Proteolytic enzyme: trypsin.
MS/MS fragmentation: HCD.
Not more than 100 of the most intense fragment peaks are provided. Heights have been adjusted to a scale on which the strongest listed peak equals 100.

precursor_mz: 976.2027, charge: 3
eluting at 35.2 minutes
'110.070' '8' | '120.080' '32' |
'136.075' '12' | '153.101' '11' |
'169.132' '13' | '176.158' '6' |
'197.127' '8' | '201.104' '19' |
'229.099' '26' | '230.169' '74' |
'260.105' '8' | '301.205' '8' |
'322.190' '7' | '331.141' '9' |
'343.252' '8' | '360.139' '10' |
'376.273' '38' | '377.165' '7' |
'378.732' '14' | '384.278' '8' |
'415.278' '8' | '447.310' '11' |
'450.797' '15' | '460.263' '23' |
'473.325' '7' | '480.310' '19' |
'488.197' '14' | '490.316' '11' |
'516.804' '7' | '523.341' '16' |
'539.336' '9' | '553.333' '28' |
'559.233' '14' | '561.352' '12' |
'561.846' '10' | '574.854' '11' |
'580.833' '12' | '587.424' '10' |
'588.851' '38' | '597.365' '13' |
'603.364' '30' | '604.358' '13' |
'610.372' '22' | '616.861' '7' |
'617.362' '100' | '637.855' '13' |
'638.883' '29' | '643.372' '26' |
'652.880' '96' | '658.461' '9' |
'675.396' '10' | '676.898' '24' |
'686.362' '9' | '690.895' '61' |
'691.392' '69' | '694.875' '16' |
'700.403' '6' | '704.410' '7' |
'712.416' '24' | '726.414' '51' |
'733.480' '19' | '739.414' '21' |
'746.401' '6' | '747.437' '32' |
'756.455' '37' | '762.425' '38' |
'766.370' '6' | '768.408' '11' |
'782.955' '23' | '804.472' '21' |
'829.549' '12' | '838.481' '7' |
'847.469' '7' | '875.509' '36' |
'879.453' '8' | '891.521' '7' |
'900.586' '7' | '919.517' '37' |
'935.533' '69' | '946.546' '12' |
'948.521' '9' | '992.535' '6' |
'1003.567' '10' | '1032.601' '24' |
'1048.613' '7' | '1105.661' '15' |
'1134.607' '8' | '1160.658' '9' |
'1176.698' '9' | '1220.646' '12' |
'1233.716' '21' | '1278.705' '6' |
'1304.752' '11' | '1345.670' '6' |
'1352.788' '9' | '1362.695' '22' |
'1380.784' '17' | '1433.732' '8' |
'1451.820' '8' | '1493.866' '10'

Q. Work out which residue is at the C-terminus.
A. Lysine, K.

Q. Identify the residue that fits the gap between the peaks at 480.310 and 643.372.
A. A difference of 163.062 is observed; it matches tyrosine (Y), residue mass 163.063.

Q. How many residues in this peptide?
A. It has 20 residues.

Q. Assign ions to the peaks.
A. y1+ (376.27), y2+ (523.34), y3+ (610.37), y4+ (739.41), y5+ (838.48), y6+ (935.53), y7+ (1048.61), y9+ (1278.71), b1+ (343.25), b2+ (480.31), b3+ (643.37), b3++ (322.19), b4+ (756.46), b4++ (378.73), b5+ (919.52), b5++ (460.26), b6+ (1032.60), b6++ (516.80), b7+ (1160.66), b7++ (580.83), b8++ (637.86), b9++ (694.88), b10++ (768.41), b9-NH3++ (686.36), a5+ (891.52), imm(H) (110.07), imm(F) (120.08), imm(Y) (136.08), tag ion (230.17)

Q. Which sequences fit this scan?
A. [TMT6plex]-IHYLYLQNNFITELPVESFK[TMT6plex] (prob. 99%)
Probable second peptide in the scan: [TMT6plex]-TFC[Carbamidomethyl]QLILDPIFK[TMT6plex] (2+), giving y4+ (733.48), b4+ (766.37), b5+ (879.45), b6+ (992.54), b8+ (1220.65)